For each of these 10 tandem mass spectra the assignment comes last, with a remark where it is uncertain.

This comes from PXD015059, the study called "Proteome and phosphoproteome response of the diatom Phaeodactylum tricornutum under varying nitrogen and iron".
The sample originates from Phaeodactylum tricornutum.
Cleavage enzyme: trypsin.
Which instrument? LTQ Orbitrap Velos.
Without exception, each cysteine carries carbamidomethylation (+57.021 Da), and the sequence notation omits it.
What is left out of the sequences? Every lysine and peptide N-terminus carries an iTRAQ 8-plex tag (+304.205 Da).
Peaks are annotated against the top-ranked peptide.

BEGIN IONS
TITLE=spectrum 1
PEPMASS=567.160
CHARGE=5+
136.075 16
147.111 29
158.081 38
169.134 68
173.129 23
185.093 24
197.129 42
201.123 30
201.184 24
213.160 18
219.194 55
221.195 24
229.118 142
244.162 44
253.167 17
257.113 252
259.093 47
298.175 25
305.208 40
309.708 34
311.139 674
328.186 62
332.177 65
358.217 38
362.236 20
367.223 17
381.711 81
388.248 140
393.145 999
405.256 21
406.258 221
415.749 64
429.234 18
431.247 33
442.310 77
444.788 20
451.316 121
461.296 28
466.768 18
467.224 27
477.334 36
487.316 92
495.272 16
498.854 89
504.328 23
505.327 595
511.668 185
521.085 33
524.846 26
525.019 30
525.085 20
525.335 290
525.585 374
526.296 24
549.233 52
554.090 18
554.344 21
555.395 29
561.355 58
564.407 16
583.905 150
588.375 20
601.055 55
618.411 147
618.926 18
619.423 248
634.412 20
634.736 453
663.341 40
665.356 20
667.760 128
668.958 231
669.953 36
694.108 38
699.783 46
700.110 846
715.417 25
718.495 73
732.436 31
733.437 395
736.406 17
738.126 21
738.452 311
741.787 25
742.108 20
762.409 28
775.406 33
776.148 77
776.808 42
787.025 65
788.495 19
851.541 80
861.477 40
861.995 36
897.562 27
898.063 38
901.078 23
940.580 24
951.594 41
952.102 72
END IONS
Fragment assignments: {"y1": 451.316, "y2^2": 442.310, "y3^2": 498.854, "y4^2": 555.395, "y5^2": 583.905, "y6^2": 619.423, "y7^2": 668.958, "y8^2": 718.495, "y9^2": 787.025, "y9^3": 525.019, "y10^2": 851.541, "y11^2": 901.078, "y11^3": 601.055, "y12^2": 951.594, "y12^3": 634.736, "y13^3": 667.760, "y14^3": 700.110, "y15^3": 738.452, "y16^3": 776.148, "b1": 406.258, "b2": 505.327, "b3": 618.411, "b4": 733.437, "b2-18": 487.316, "a2": 477.334, "internal-PV-28": 169.134, "internal-VT-28": 173.129, "internal-PV": 197.129, "internal-VT": 201.123, "internal-VL": 213.160, "internal-LD": 229.118, "internal-PVT": 298.175, "internal-VLD": 328.186, "internal-VTVE": 429.234, "internal-TVEH": 467.224, "internal-PVTVEH": 663.341, "y12^2 M+1": 952.102}
Best hit: TVLDPVTVEHVVAGILKK at M+1, probability 99%
Molecular formula: C109[13C]21H224N31[15N]3O34; Protein: Biotin carboxylase (ACC2, B7GEB5); Location: 1410-1427; Taxon: Phaeodactylum tricornutum

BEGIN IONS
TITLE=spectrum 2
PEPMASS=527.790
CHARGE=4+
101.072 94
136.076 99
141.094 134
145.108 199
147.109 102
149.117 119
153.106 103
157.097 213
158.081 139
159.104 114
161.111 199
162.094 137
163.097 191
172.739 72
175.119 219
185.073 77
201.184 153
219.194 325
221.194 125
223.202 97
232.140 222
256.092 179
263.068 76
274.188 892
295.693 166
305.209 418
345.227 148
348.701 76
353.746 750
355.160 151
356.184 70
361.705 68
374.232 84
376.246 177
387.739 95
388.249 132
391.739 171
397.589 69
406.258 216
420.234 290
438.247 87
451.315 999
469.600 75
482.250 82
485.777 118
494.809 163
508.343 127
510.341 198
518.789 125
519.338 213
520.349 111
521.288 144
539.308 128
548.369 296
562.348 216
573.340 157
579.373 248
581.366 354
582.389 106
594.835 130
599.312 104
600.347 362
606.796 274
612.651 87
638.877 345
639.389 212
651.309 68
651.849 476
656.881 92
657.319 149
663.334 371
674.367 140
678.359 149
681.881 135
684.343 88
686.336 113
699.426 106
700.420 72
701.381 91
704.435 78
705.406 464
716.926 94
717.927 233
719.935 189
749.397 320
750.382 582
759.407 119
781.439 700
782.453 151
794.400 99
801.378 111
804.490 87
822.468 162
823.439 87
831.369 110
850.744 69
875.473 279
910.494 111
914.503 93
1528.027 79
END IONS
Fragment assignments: {"y1": 451.315, "y2": 579.373, "y7^2": 594.835, "y8^2": 651.849, "y9^2": 701.381, "y11^2": 794.400, "b1": 406.258, "b2": 519.338, "b4": 705.406, "b5": 804.490, "y2-17": 562.348, "y10-17^2": 750.382, "immonium Q": 101.072, "whole tag": 305.209}
Best hit: TIADVNQCAHLQK at M+2, probability 80% / TIADVN[Deamidated]QCAHLQK at M+1, probability 15%
The extra dalton could be deamidation or an isotope peak.
Protein: SAM-dependent MTase RsmB/NOP-type domain-containing protein (PTTT1_LOCUS27099, A0A8J9X7N2); Location: 416-428; Taxon: Phaeodactylum tricornutum

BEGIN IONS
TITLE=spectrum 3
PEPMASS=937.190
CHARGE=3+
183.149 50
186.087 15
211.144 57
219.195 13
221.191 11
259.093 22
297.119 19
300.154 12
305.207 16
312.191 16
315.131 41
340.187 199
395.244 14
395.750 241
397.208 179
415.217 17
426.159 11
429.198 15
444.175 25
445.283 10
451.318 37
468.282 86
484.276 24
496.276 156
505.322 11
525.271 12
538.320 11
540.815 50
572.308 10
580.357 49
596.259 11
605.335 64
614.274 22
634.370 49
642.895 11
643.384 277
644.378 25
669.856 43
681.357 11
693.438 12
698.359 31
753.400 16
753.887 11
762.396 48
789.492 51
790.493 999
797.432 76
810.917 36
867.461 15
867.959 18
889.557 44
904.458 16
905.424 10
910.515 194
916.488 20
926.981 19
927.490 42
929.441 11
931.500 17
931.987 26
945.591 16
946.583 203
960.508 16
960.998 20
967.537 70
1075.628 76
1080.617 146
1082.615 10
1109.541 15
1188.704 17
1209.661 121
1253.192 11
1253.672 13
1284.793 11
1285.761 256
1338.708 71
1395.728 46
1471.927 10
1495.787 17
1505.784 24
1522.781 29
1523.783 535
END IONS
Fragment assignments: {"y1": 451.318, "y2": 580.357, "y3": 693.438, "y4": 790.493, "y4^2": 395.750, "y5": 889.557, "y5^2": 445.283, "y6": 946.583, "y7": 1075.628, "y7^2": 538.320, "y8": 1188.704, "y9": 1285.761, "y9^2": 643.384, "b2": 505.322, "b3": 634.370, "b4": 797.432, "b5": 910.515, "b6": 967.537, "b7": 1080.617, "b8": 1209.661, "b9": 1338.708, "b10": 1395.728, "b11": 1523.783, "b11-18": 1505.784, "a11": 1495.787, "internal-PL-28": 183.149, "internal-GQ": 186.087, "internal-PL": 211.144, "internal-EE": 259.093, "internal-EGQ-18": 297.119, "internal-GLE": 300.154, "internal-EGQ": 315.131, "internal-PLE": 340.187, "internal-PLEG": 397.208, "internal-GLEE": 429.198, "internal-PLEGV": 496.276}
Best hit: SLEYIGLEEGQPLEGVPIEK at M+1, probability 99%
Molecular formula: C113[13C]14H206N28[15N]2O40; Protein: 3-isopropylmalate dehydratase (PTTT1_LOCUS3400, A0A8J9RZE3); Location: 6-25; Taxon: Phaeodactylum tricornutum

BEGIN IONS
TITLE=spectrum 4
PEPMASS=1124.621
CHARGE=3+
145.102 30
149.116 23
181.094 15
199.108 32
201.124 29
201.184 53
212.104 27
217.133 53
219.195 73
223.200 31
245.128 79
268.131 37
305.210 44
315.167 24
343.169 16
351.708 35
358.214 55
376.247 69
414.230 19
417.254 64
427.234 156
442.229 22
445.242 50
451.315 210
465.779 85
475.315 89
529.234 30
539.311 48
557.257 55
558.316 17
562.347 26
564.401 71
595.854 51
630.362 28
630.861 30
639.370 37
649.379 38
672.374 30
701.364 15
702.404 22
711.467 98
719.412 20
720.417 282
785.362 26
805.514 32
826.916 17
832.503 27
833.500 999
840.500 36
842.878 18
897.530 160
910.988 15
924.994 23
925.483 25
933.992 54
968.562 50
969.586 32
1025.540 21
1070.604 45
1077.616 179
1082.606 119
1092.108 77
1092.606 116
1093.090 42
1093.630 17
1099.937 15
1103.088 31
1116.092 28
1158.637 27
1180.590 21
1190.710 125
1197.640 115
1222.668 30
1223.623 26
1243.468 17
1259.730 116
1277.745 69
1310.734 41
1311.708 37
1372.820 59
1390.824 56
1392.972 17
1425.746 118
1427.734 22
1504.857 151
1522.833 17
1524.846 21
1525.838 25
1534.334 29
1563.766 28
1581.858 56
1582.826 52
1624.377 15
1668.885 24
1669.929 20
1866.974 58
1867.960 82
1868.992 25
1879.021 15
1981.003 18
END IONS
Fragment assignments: {"y1": 451.315, "y2": 564.401, "y3": 711.467, "y4": 840.500, "y5": 897.530, "y6": 968.562, "y7": 1082.606, "y8": 1197.640, "y9": 1310.734, "y10": 1425.746, "y12": 1581.858, "y13": 1668.885, "y15": 1866.974, "y15^2": 933.992, "y16": 1981.003, "b1": 376.247, "b2": 475.315, "b3": 562.347, "b4": 649.379, "b5": 720.417, "b6": 833.500, "b8": 1077.616, "b9": 1190.710, "b10": 1277.745, "b11": 1390.824, "b12": 1504.857, "y15-18^2": 924.994, "y15-17^2": 925.483, "b5-18": 702.404, "b10-18": 1259.730, "b11-18": 1372.820, "internal-PT": 199.108, "internal-LS": 201.124, "internal-NP": 212.104, "internal-PF-28": 217.133, "internal-PF": 245.128, "internal-SIN": 315.167, "internal-PTSGV": 442.229, "internal-PFLS": 445.242, "internal-PTSGVD": 557.257, "whole tag": 305.210}
Best hit: AVSSALPFLSINPTSGVDLDNAGEFLK at M+1, probability 99%
Molecular formula: C138[13C]14H244N36[15N]2O47; Protein: 2-dehydro-3-deoxy-phosphogluconate aldolase (PTTT1_LOCUS46419, A0A8J9XBQ2); Location: 181-207; Taxon: Phaeodactylum tricornutum

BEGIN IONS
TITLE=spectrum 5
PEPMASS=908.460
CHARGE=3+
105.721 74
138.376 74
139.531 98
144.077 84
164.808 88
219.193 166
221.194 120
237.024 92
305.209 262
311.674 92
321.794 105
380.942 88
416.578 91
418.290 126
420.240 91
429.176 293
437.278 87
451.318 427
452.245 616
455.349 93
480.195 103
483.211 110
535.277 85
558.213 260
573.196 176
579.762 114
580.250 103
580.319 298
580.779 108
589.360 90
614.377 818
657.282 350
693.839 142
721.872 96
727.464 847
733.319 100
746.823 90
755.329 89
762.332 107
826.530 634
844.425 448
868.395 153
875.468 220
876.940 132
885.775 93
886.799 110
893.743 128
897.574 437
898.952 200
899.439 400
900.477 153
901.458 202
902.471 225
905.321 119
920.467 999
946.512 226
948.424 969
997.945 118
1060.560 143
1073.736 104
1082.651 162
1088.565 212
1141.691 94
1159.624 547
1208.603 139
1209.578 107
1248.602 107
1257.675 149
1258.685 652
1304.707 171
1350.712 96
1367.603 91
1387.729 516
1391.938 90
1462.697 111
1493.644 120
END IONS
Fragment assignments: {"y1": 451.318, "y2": 614.377, "y3": 727.464, "y4": 826.530, "y5": 897.574, "y7": 1082.651, "y13^2": 901.458, "b1": 452.245, "b5": 920.467, "b7": 1088.565, "b8": 1248.602, "y12-17^2": 844.425, "b5-18": 902.471, "a7": 1060.560, "internal-PACED": 573.196}
Best hit: M[Oxidation]PELEPACEDFGQAVIYK at M+2, probability 99%
Molecular formula: C107[13C]14H189N27[15N]2O37S2; Protein: Arsenite methyltransferase (PHATRDRAFT_39627, B7G968); Location: 303-320; Taxon: Phaeodactylum tricornutum

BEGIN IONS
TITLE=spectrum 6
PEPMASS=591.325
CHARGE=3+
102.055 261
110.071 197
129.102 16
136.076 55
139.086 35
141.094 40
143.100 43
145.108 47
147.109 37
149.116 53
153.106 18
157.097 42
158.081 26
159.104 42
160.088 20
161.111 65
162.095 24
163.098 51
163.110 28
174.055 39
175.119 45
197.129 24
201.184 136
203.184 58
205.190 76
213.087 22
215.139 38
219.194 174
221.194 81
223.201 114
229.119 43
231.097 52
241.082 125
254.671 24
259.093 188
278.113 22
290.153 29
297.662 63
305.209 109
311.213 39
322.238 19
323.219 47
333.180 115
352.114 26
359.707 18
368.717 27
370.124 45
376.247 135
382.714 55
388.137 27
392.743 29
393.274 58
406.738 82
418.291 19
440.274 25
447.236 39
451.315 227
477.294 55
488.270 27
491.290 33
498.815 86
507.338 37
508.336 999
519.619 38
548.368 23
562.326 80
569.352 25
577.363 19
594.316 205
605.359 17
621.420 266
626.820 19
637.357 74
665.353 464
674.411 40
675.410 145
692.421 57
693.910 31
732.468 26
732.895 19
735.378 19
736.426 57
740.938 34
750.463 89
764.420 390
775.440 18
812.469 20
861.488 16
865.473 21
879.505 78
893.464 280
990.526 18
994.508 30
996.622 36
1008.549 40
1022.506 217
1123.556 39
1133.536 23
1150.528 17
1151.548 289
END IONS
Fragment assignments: {"y1": 451.315, "y2": 508.336, "y2^2": 254.671, "y3": 621.420, "y3^2": 311.213, "y4": 750.463, "y5": 879.505, "y6": 1008.549, "b1": 376.247, "b2": 594.316, "b3": 665.353, "b4": 764.420, "b5": 893.464, "b6": 1022.506, "b7": 1151.548, "y5-18": 861.488, "b7-18": 1133.536, "a3": 637.357, "a4": 736.426, "a5": 865.473, "a6": 994.508, "a7": 1123.556, "internal-VE": 229.119, "internal-EE-28": 231.097, "internal-EE-18": 241.082, "internal-EE": 259.093, "immonium E": 102.055, "whole tag": 305.209}
Best hit: AW[Dioxidation]AVEEEIGK, probability 90%
Molecular formula: C65[13C]14H126N18[15N]2O25

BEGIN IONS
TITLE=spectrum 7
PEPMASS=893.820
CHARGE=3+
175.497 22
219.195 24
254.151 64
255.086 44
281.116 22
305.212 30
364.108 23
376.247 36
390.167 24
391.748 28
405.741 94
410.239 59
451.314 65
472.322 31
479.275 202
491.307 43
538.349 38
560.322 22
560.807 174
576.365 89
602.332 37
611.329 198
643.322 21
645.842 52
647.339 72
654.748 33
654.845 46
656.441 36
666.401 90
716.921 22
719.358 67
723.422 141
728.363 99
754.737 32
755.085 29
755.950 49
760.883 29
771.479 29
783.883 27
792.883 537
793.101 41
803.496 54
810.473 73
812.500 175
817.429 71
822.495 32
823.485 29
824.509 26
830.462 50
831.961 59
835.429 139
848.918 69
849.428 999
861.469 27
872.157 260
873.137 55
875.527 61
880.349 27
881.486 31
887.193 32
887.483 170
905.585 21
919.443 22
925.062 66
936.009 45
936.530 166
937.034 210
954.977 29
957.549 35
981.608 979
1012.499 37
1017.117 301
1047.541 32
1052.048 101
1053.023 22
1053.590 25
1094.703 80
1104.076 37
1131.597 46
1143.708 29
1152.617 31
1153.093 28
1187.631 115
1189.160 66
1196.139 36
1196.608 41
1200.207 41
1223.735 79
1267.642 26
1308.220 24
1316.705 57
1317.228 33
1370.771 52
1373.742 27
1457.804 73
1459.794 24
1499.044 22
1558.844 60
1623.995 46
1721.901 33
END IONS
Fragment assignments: {"y4": 472.322, "y6": 656.441, "y7": 771.479, "y9": 981.608, "y9^2": 491.307, "y10": 1094.703, "y11": 1223.735, "y12": 1370.771, "y13": 1457.804, "y14": 1558.844, "y15": 1721.901, "y15^2": 861.469, "y18^2": 1052.048, "b1": 376.247, "b3": 576.365, "b5": 810.473, "b5^2": 405.741, "b6": 957.549, "b6^2": 479.275, "b7^2": 560.807, "b8^2": 611.329, "b9^2": 654.845, "b10^2": 728.363, "b11^2": 792.883, "b12^2": 849.428, "b16^2": 1047.541, "b17^2": 1104.076, "b19^2": 1196.139, "b8-18^2": 602.332, "b9-18^2": 645.842, "b10-18^2": 719.358, "b11-18^2": 783.883, "precursor-64^3": 872.157, "precursor-18^3": 887.483, "internal-M[Oxidation]EI": 390.167, "whole tag": 305.212}
Best hit: ATVPHFYTSM[Oxidation]EIPLDAILALR at M+1, probability 99%
Molecular formula: C116[13C]7H196N29[15N]O34S; Protein: 2-oxoacid dehydrogenase acyltransferase catalytic domain-containing protein (PTTT1_LOCUS40172, A0A8J9TUD3); Location: 45-65; Taxon: Phaeodactylum tricornutum

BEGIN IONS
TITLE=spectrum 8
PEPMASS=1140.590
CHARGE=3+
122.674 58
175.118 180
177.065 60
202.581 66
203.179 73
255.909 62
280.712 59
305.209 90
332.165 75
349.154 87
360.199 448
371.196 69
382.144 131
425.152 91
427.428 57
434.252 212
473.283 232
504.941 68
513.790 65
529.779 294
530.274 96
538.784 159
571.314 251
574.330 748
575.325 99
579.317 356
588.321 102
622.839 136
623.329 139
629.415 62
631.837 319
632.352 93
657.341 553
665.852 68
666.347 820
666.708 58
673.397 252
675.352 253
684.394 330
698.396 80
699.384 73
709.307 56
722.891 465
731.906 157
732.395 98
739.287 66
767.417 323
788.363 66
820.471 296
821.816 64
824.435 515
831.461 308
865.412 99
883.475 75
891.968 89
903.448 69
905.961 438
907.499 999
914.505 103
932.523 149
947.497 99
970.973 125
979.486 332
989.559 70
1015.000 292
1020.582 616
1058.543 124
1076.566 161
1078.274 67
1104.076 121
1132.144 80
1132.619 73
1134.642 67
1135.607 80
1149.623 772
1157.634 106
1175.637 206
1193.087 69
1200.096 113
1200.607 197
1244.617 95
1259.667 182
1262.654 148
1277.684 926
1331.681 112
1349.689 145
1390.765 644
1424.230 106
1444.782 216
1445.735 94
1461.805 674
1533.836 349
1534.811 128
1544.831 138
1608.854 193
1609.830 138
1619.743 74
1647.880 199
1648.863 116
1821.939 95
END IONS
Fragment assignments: {"y1": 175.118, "y3": 360.199, "y4": 473.283, "y5": 574.330, "y6": 673.397, "y7": 820.471, "y8": 907.499, "y9": 1020.582, "y10": 1149.623, "y11": 1277.684, "y12": 1390.765, "y13": 1461.805, "y14": 1608.854, "b1": 434.252, "b2": 571.314, "b3": 684.394, "b4": 831.461, "b5": 932.523, "b7": 1076.566, "b7^2": 538.784, "b8": 1175.637, "b8^2": 588.321, "b9": 1262.654, "b9^2": 631.837, "b10": 1349.689, "b10^2": 675.352, "b12": 1533.836, "b12^2": 767.417, "b13": 1647.880, "b13^2": 824.435, "b14^2": 905.961, "b15^2": 979.486, "b16^2": 1015.000, "b19^2": 1200.096, "y11-18": 1259.667, "y16-64": 1821.939, "b5-18": 914.505, "b7-18": 1058.543, "b7-18^2": 529.779, "b8-18": 1157.634, "b8-18^2": 579.317, "b9-18^2": 622.839, "b10-18": 1331.681, "b10-18^2": 666.347, "b11-18": 1444.782, "b11-18^2": 722.891, "b15-17^2": 970.973, "internal-M[Oxidation]AL": 332.165, "internal-YM[Oxidation]A": 382.144, "internal-NYM[Oxidation]": 425.152, "b19^2 M+1": 1200.607}
Best hit: EHIFTGSVSSLANYM[Oxidation]ALQEISFVTLGQR at M+1, probability 99%
Molecular formula: C145[13C]7H240N39[15N]O47S; Protein: 1,3-beta-glucan synthase (BGS1, B7FQP6); Location: 1448-1475; Taxon: Phaeodactylum tricornutum

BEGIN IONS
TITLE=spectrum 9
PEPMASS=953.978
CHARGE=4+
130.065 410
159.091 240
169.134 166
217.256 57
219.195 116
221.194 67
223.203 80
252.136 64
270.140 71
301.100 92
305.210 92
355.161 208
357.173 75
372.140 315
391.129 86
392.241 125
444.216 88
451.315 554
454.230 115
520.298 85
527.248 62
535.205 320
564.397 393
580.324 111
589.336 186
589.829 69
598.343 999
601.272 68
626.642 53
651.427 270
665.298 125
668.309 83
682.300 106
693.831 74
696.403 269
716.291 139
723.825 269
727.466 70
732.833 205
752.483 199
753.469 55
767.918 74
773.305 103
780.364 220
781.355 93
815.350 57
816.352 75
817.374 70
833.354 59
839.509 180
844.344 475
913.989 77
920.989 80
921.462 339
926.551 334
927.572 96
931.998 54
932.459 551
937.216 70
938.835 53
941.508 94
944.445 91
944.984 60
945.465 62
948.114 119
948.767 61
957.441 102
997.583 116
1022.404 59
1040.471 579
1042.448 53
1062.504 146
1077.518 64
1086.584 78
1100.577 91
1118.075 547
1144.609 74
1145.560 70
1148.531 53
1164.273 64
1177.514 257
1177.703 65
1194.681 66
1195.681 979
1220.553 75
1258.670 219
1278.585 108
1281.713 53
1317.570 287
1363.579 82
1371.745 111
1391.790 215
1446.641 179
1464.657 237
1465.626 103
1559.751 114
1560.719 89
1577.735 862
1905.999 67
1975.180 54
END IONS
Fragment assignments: {"y1": 451.315, "y2": 564.397, "y3": 651.427, "y4": 752.483, "y5": 839.509, "y6": 926.551, "y7": 997.583, "y9": 1195.681, "y9^2": 598.343, "y11": 1391.790, "y11^2": 696.403, "y19^2": 1118.075, "b1": 392.241, "b3": 520.298, "b9": 1062.504, "b10": 1177.514, "b12": 1464.657, "b13": 1577.735, "y9-18^2": 589.336, "y9-17^2": 589.829, "y16-18^2": 931.998, "b12-18": 1446.641, "b13-18": 1559.751, "internal-PQE": 355.161, "internal-QEV": 357.173, "internal-M[Oxidation]DGA": 391.129, "internal-PQEV": 454.230, "internal-PQEVM[Oxidation]D": 716.291, "immonium W": 159.091, "whole tag": 305.210}
Best hit: SGAGPDSGEDWTLPQEVM[Oxidation]DGAPVPTASSTSLK at M+1, probability 85% / SGAGPDSGEDWTLP[Oxidation]QEVMDGAPVPTASSTSLK at M+1, probability 5%
Too few site-determining ions to place the modification firmly.
Molecular formula: C149[13C]14H259N41[15N]2O59S; Protein: Uncharacterized protein (PHATRDRAFT_46281, B7G0P6); Location: 480-511; Taxon: Phaeodactylum tricornutum

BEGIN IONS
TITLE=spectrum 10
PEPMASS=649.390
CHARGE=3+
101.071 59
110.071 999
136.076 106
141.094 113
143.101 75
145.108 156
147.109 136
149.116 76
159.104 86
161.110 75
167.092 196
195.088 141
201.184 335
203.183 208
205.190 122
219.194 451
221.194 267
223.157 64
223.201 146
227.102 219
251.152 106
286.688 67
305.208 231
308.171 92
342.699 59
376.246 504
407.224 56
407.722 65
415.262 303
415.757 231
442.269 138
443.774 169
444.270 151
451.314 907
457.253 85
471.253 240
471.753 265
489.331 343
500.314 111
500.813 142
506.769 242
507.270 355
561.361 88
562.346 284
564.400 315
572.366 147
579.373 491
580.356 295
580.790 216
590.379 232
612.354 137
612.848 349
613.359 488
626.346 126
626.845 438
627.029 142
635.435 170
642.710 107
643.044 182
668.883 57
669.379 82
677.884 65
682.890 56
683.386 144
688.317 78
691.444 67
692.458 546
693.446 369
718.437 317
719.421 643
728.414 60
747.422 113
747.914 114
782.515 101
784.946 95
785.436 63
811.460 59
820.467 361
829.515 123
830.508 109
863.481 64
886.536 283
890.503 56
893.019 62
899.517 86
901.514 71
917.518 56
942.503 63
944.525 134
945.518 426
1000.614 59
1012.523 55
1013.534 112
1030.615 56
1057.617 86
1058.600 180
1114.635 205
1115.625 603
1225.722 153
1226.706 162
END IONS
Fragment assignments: {"y1": 451.314, "y2": 579.373, "y3": 692.458, "y4": 829.515, "y4^2": 415.262, "y5": 886.536, "y5^2": 443.774, "y6^2": 500.314, "y8": 1225.722, "y8^2": 613.359, "y9^2": 677.884, "y10^2": 728.414, "y11^2": 784.946, "b1": 376.246, "b2": 489.331, "b3": 590.379, "b4": 719.421, "b6": 945.518, "b7": 1058.600, "b8": 1115.625, "b9^2": 626.845, "b10^2": 683.386, "b11^2": 747.422, "y2-18": 561.361, "y2-17": 562.346, "y9-18^2": 668.883, "y9-17^2": 669.379, "b3-18": 572.366, "a6": 917.518, "precursor-18^3": 642.710, "precursor-17^3": 643.044, "internal-GH-28": 167.092, "internal-GH": 195.088, "internal-Q[Deamidated]P": 227.102, "internal-LGH": 308.171, "immonium Q": 101.071, "immonium H": 110.071, "y6^2 M+1": 500.813}
Best hit: ALTQ[Deamidated]PELGHLQK at M+2, probability 85% / ALTQPELGHLQK at M+3, probability 5%
The extra dalton could be deamidation or an isotope peak.
Molecular formula: C73[13C]14H146N22[15N]2O25; Protein: Large ribosomal subunit protein uL3c (rpl3, A0T0H8); Location: 60-71; Taxon: Phaeodactylum tricornutum